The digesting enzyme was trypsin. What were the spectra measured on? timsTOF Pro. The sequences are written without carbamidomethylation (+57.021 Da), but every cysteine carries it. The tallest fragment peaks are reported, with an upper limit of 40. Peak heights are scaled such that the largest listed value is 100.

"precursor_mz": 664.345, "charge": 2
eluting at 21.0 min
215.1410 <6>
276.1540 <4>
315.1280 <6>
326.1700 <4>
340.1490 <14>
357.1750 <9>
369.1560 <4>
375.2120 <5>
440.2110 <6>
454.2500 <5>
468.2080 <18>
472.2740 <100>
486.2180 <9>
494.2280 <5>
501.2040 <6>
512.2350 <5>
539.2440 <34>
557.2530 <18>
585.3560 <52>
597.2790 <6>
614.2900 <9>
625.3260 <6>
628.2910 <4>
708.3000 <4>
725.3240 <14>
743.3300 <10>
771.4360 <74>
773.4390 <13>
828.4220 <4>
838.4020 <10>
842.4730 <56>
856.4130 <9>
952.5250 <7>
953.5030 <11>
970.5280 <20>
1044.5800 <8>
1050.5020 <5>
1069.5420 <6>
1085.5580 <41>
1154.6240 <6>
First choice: ELDQAWLPVEK (99%)
Modifications: none | Molecular formula: C61H94N14O19 | Monoisotopic mass: 1326.6820 Da | Share of listed intensity explained: 85% | Stretches of unproven order: E1-L2, P8-V9, E10-K11
Fragment annotation:
ion	m/z
a2	215.1410
y2	276.1540
DQA internal	315.1280
PVE internal	326.1700
b3-H2O	340.1490
LDQ internal	357.1750
b4-H2O	468.2080
y4	472.2740
b4	486.2180
DQAW internal	501.2040
b5-H2O	539.2440
b5	557.2530
y5	585.3560
b6-H2O	725.3240
b6	743.3300
y6	771.4360
a7	828.4220
b7-H2O	838.4020
y7	842.4730
b7	856.4130
y8-H2O	952.5250
y8-NH3	953.5030
y8	970.5280
y9	1085.5580